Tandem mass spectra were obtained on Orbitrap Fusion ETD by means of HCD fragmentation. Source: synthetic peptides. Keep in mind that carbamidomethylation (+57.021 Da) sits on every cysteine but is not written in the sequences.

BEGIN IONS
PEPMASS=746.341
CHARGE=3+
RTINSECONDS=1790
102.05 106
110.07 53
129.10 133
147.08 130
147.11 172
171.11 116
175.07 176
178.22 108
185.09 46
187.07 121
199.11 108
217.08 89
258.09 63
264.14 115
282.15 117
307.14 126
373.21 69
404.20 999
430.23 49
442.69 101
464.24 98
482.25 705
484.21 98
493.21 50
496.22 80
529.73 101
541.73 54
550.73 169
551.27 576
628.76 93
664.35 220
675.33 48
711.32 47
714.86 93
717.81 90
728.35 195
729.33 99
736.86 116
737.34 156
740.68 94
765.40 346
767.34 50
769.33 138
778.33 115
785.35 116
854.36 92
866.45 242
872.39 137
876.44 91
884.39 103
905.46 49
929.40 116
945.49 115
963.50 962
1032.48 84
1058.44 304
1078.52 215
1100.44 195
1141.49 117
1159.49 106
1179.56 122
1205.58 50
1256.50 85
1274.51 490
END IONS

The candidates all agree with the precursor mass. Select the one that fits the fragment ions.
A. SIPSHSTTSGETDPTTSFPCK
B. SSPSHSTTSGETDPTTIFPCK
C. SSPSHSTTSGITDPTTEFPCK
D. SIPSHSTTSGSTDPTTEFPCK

The answer is B. Tally of matched b and y ions: 4 for A, 20 for B, 9 for C and 4 for D.

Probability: 99%
Ions assigned:
- y3, 404.20
- y8, 963.50
- y8++, 482.25
- y4, 551.27
- b13, 1274.51
- y6, 765.40
- b11, 1058.44
- y7, 866.45
- y5, 664.35
- y9, 1078.52
- b2, 175.07
- y1, 147.11
- b9, 872.39
- y1-H2O, 129.10
- a2, 147.08
- y2, 307.14
- y10, 1179.56
- int GE, 187.07
- b12-H2O, 1141.49
- b8, 785.35
- int PT-CO, 171.11
- b10, 929.40
- y8-H2O, 945.49
- b16-H2O++, 778.33
- int PT, 199.11
- b12, 1159.49
- Imm-E, 102.05
- b11++, 529.73
- b13-H2O++, 628.76
- b9-H2O, 854.36
- int TD, 217.08
- b13-H2O, 1256.50
- b5, 496.22
- int PC, 258.09
- Imm-H, 110.07
- b8-H2O, 767.34
- int SP, 185.09